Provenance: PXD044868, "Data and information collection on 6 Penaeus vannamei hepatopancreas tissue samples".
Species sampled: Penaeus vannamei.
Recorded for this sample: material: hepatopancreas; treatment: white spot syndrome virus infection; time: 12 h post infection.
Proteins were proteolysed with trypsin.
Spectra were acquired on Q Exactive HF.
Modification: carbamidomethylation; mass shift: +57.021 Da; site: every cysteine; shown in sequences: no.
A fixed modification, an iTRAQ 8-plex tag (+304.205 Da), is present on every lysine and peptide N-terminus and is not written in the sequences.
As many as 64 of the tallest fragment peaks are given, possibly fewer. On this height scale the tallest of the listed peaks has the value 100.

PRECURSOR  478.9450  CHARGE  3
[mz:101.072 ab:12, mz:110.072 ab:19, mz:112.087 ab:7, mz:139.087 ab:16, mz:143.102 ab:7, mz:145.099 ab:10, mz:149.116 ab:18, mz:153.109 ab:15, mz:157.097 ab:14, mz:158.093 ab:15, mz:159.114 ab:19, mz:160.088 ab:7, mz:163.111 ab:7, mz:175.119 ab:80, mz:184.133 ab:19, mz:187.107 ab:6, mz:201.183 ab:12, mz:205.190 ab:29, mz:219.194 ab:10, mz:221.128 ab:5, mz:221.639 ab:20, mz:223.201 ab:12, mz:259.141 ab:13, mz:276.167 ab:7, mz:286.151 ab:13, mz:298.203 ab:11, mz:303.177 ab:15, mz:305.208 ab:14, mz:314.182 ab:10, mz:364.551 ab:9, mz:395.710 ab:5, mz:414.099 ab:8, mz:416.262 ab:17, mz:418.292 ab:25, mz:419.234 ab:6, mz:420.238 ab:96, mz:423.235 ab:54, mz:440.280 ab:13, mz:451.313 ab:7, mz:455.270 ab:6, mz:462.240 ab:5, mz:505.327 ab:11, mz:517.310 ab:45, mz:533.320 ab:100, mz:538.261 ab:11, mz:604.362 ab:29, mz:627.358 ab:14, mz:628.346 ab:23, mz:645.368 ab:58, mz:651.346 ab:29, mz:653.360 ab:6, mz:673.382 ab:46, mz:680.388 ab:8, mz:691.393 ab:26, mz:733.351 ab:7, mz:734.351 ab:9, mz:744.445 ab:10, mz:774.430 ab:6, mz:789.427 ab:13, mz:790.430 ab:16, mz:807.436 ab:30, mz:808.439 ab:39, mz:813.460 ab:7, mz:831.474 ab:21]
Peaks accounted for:
m/z 175.12: y1
m/z 303.18: y2
m/z 416.26: y3
m/z 517.31: y4
m/z 645.37: y5
m/z 831.47: y7
m/z 420.24: b1
m/z 533.32: b2
m/z 604.36: b3
m/z 691.39: b4
m/z 158.09: y1-NH3
m/z 286.15: y2-NH3
m/z 627.36: y5-H2O
m/z 628.35: y5-NH3
m/z 314.18: y5-H2O++
m/z 813.46: y7-H2O
m/z 673.38: b4-H2O
m/z 505.33: a2
m/z 159.11: int. SV-CO
m/z 187.11: int. SV
m/z 101.07: immonium Q
m/z 112.09: immonium R-NH3
Ranking:
#1 DLASVQTLQR (high, 99%)
Cleavages seen: 9 of 9 | Protein's organism: Penaeus vannamei | Observed mass: 1433.813 Da | Order taken from the database: none